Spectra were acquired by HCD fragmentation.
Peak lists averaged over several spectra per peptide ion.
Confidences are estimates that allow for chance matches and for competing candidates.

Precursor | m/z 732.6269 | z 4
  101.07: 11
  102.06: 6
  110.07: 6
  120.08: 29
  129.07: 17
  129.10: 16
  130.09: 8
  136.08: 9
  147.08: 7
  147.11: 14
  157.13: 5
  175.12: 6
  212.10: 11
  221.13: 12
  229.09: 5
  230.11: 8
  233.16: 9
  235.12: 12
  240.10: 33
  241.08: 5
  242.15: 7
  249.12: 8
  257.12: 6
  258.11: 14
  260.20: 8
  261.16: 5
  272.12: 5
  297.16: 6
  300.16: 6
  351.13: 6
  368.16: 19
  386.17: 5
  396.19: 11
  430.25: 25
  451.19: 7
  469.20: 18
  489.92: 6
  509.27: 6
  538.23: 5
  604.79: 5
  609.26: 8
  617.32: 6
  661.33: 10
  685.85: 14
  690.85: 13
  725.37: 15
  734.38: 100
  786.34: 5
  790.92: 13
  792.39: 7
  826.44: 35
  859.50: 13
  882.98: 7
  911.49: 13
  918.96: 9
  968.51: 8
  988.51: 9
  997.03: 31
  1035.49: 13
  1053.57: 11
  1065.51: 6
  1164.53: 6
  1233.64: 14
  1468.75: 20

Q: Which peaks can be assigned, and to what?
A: 147.11 = y1 +K, 260.20 = y2 +L, 859.50 = y7, 430.25 = y7^2, 1233.64 = y11, 617.32 = y11^2, 685.85 = y12^2 +H, 734.38 = y13^2 +P, 489.92 = y13^3, 790.92 = y14^2 +I, 826.44 = y15^2 +A, 882.98 = y16^2 +I, 911.49 = y17^2 +G, 968.51 = y18^2 +N, 997.03 = y19^2 +G, 1053.57 = y20^2 +L, 258.11 = b2 +EQ, 386.17 = b3 +Q, 129.10 = y1-H2O, 130.09 = y1-NH3, 725.37 = y13-H2O^2, 988.51 = y19-NH3^2, 240.10 = b2-H2O, 241.08 = b2-NH3, 368.16 = b3-H2O, 469.20 = b4-H2O, 102.06 = a1, 230.11 = a2, 221.13 = internal TF-CO, 229.09 = internal GNG, 233.16 = internal FL-CO, 235.12 = internal PH, 242.15 = internal GIA, 249.12 = internal TF, 257.12 = internal QQ, 261.16 = internal FL, 609.26 = internal PHGTTD, 101.07 = immonium Q, 110.07 = immonium H, 120.08 = immonium F

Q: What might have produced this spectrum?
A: {"EQQTSTFLGNGIAIPHGTTDTRDQVLK": "99%"}

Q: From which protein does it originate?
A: Multiphosphoryl transfer protein (fruB, P69811), residues 47 to 73.

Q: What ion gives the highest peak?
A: m/z: 734.38 | Ion: y13^2 | Description: the last 13 residues (PHGTTDTRDQVLK), charge 2+